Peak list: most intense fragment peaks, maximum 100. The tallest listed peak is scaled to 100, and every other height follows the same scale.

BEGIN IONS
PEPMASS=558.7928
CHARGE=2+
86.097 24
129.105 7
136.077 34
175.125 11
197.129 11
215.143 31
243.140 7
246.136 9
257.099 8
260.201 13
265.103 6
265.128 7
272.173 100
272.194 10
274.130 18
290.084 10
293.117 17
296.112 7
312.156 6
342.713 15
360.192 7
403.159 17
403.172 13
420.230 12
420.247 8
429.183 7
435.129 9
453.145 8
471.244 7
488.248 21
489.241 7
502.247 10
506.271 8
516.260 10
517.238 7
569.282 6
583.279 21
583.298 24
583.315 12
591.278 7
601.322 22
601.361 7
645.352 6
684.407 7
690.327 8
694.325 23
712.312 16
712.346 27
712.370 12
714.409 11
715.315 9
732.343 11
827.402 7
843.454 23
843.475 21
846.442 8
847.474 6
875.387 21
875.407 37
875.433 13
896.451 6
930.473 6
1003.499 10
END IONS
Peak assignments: y(2) +PR (272.173); y(4) +TD (488.248); y(5) +L (601.322); y(6) +L (714.409); y(7) +E (843.454); y(8) +C[Carbamidomethyl] (1003.499); y(8)++ (502.247); b(3) +LC[Carbamidomethyl]E (403.159); y(5)-H2O (583.315); b(6)-H2O (712.370); b(7)-H2O (827.402); Imm-L/I (86.097)
Interpretation: LC[Carbamidomethyl]ELLTDPR
Assignment confidence: 99%
Other possibilities: none in contention
Chemical formula: C47H81N13O16S; Calculated monoisotopic mass: 1115.5645 Da; Matched intensity: 30%; Bond coverage: 6 of 8; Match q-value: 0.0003; From protein: Serine/threonine-protein phosphatase 4 regulatory subunit 2 (PPP4R2, Q9NY27); Position in protein: 104-112; Taxon: Homo sapiens; Neutral mass: 1115.571 Da

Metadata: The sample derives from Homo sapiens. Conditions of this sample: strain: 585A1 induced pluripotent stem cell line; material: cells. Enzymatic digestion was performed using trypsin. Acquired on TripleTOF 5600.